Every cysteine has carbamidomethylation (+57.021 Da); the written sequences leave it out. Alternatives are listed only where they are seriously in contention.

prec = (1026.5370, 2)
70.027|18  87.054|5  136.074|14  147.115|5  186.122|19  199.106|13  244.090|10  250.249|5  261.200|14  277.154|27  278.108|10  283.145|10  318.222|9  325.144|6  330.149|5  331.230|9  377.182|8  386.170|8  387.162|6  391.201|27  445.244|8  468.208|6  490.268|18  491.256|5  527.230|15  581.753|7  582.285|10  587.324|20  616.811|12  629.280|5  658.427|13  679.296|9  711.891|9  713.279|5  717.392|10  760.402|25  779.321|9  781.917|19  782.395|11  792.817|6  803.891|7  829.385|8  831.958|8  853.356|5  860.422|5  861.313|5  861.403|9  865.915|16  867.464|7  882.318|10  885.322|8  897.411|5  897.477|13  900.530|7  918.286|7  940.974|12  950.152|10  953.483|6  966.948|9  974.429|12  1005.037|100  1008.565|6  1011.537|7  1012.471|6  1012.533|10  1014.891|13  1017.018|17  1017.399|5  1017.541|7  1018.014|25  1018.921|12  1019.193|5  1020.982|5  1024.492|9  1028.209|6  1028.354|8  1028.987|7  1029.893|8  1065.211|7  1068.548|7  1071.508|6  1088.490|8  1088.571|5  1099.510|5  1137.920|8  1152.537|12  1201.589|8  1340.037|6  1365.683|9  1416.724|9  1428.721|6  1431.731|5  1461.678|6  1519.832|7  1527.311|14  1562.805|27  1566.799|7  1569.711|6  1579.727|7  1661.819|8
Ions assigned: {"147.115": "y1", "658.427": "y6", "1562.805": "y14", "781.917": "y14++", "277.154": "b2", "391.201": "b3", "490.268": "b4", "587.324": "b5", "953.483": "b17++", "1024.492": "b9-NH3", "1661.819": "b14-NH3", "1017.541": "precursor-H2O++", "1018.014": "precursor-NH3++", "377.182": "int. YNV", "87.054": "imm(N)", "136.074": "imm(Y)"}
Top candidate: LYNVPEPVEHTDK(carb)LGGIK
Match confidence: less likely, 30%
Observed mass: 2051.059 Da

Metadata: The biological source of the sample is Haloferax mediterranei ATCC 33500. Sample conditions: strain: R-4 (ATCC 33500); material: membrane fraction (detergent micelles); genotype: wild type; treatment: anaerobic with 50 mM nitrate (denitrifying); time: 6 days anaerobic incubation; medium: 20% salt water with 0.5% yeast extract; extract: Triton X-100 solubilised membrane proteins; method: reversed-phase peptide LC, positive ESI QTOF, Auto MS/MS. Proteolysis was carried out with trypsin. The peptide ions were fragmented by CID.